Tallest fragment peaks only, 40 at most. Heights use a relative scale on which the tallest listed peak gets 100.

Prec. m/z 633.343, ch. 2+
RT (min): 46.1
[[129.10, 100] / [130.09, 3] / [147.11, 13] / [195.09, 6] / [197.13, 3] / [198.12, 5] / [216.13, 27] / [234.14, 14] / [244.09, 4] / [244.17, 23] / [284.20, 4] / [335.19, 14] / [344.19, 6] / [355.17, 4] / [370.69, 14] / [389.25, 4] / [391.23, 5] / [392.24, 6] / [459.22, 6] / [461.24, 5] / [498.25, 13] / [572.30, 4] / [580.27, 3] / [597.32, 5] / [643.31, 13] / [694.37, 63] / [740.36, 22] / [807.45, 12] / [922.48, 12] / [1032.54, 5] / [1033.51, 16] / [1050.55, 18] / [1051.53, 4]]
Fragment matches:
ion	m/z
y1	147.11
y2	234.14
y3	335.19
y4	498.25
y5	597.32
y6	694.37
y7	807.45
y8	922.48
y9	1050.55
b2	216.13
b3	344.19
b4	459.22
b5	572.30
b9	1032.54
y1-18	129.10
y1-17	130.09
y9-17	1033.51
b2-18	198.12
internal-PV	197.13
internal-QD	244.09
internal-PVYT	461.24
Ranking: {"SKQDIPVYTSK": "near certain, 99%"}
Modified residues: none; Bonds covered: 9 of 10; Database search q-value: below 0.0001

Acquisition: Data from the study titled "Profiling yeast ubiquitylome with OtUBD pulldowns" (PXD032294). The sample comes from Saccharomyces cerevisiae. Conditions of this sample: material: whole cell lysate, affinity pulldown eluate; medium: YPD; time: mid-exponential phase. Protein cleavage by trypsin. Data were collected on Q Exactive.